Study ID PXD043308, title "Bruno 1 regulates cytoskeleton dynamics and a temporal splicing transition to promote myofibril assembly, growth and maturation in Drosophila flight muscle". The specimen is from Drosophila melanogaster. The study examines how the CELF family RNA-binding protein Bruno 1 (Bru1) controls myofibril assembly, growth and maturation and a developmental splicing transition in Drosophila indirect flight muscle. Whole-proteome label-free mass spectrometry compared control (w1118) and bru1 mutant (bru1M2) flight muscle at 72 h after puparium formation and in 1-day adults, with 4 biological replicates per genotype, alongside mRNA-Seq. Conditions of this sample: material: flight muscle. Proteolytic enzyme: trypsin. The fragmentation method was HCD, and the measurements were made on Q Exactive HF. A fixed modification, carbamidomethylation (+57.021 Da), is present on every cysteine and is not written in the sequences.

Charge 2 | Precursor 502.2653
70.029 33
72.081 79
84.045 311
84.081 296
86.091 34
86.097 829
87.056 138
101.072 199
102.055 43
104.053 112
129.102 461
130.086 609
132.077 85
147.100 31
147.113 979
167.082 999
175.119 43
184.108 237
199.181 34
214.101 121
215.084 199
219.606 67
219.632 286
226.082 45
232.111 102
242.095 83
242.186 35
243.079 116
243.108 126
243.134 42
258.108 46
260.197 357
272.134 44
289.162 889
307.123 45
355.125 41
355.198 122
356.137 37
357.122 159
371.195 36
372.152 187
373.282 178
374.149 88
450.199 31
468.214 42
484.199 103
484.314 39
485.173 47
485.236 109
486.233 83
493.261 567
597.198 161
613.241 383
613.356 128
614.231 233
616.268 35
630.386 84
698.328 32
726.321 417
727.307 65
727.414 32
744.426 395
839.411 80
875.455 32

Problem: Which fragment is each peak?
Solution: 147.113 [y1 +K] | 260.197 [y2 +I] | 373.282 [y3 +L] | 630.386 [y5 +QE] | 744.426 [y6 +N] | 374.149 [b3 +QMN] | 129.102 [y1-H2O] | 130.086 [y1-NH3] | 242.186 [y2-H2O] | 484.314 [y4-H2O] | 613.356 [y5-NH3] | 242.095 [b2-H2O] | 243.079 [b2-NH3] | 356.137 [b3-H2O] | 357.122 [b3-NH3] | 484.199 [b4-H2O] | 613.241 [b5-H2O] | 726.321 [b6-H2O] | 727.307 [b6-NH3] | 839.411 [b7-H2O] | 101.072 [a1] | 232.111 [a2] | 493.261 [prec-H2O++] | 243.108 [int. NQ] | 243.134 [int. EL] | 258.108 [int. QE] | 371.195 [int. QEL] | 372.152 [int. NQE] | 485.236 [int. NQEL] | 84.045 [imm. E-H2O] | 84.081 [imm. K-NH3] | 86.097 [imm. L/I] | 87.056 [imm. N] | 102.055 [imm. E] | 104.053 [imm. M]

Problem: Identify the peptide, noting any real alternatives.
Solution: QMNQELIK
Reliability: secure

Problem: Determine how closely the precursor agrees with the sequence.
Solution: The theoretical m/z is 502.2657, which gives an error of -0.8 ppm.